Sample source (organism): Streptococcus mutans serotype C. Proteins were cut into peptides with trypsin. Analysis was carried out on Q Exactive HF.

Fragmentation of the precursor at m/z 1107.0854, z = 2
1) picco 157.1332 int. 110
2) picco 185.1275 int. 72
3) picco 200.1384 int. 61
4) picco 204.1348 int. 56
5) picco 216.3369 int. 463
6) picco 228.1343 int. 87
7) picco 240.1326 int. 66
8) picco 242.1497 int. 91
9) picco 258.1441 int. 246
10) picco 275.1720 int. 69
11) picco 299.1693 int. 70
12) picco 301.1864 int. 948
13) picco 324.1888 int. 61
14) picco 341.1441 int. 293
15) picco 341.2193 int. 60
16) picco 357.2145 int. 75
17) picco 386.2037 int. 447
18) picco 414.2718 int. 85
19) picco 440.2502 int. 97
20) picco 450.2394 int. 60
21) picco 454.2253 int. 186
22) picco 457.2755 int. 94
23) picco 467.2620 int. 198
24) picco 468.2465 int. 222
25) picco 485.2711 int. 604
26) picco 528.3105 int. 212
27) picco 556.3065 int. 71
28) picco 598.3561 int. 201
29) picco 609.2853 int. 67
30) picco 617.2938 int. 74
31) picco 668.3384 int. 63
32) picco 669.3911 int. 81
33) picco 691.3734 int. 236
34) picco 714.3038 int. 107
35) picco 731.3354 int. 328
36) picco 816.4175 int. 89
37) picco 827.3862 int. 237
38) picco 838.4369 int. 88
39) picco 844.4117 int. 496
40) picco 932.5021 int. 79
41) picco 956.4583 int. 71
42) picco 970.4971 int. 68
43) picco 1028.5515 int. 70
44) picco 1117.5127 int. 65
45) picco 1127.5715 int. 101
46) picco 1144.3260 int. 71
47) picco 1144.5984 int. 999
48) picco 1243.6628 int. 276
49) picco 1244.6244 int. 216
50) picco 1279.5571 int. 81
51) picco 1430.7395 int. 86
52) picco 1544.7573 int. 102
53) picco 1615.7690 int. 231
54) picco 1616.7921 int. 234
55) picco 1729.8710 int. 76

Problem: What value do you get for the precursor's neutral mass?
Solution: Evaluating 2 × (m/z − 1.00728) gives 2212.156 Da.

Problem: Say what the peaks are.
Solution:
IA-CO internal 157.1332
IA internal 185.1275
QV-CO internal 200.1384
y2 204.1348
QV internal 228.1343
b3-H2O 240.1326
IQ internal 242.1497
b3 258.1441
GIQ internal 299.1693
y3 301.1864
PDQ internal 341.1441
IQV internal 341.2193
b4 386.2037
y4 414.2718
PDQI internal 454.2253
a5 457.2755
b5-H2O 467.2620
b5-NH3 468.2465
b5 485.2711
y5 528.3105
b6 598.3561
PDQIY internal 617.2938
b7 669.3911
y6 691.3734
PDQIYN internal 731.3354
b9 970.4971
y10-NH3 1127.5715
y10 1144.5984
y11 1243.6628
y13 1544.7573

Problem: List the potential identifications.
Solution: SGIQVIADWVPDQIYNLPGK
Match probability: 0.99